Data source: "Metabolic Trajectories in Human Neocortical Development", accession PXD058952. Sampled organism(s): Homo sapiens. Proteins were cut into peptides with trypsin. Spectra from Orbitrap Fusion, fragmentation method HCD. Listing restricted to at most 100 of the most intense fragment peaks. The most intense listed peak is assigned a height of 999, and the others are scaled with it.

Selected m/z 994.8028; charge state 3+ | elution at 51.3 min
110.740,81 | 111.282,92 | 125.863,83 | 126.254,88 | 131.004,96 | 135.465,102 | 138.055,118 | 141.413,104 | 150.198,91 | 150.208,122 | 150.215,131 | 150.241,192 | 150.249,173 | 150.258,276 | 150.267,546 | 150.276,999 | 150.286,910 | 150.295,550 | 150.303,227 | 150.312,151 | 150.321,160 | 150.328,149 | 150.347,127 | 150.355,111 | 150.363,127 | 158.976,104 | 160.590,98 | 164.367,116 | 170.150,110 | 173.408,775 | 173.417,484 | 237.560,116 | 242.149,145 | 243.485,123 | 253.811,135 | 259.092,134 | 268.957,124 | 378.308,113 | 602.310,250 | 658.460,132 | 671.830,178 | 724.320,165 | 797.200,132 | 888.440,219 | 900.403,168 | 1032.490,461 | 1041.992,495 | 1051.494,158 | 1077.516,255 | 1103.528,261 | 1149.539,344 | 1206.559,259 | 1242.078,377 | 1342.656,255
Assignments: 259.092 b2; 602.310 y6; 671.830 y16^2; 724.320 b7-H2O; 888.440 y10; 900.403 b9; 1032.490 y12; 1041.992 y23^2; 1077.516 y24^2; 1103.528 y13; 1149.539 y26^2; 1206.559 y27^2; 1242.078 y28^2; 1342.656 y16
First choice: EELQANGSAPAADKEEPAAAGSGAASPSAAEK
Match confidence: 0.90
Mods: none | Calculated monoisotopic mass: 2981.3850 Da | Precursor error: +0.5 ppm | Explained intensity: 31% | Bond coverage: 11 of 31 | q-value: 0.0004 | Source protein: Myristoylated alanine-rich C-kinase substrate (MARCKS, P29966) | Organism: Homo sapiens | Measured neutral mass: 2981.387 Da | Order not fixed by the main ion series: L3-Q4, G7-S8, P10-E16, P17-A19, G21-S22, G23-S26, P27-K32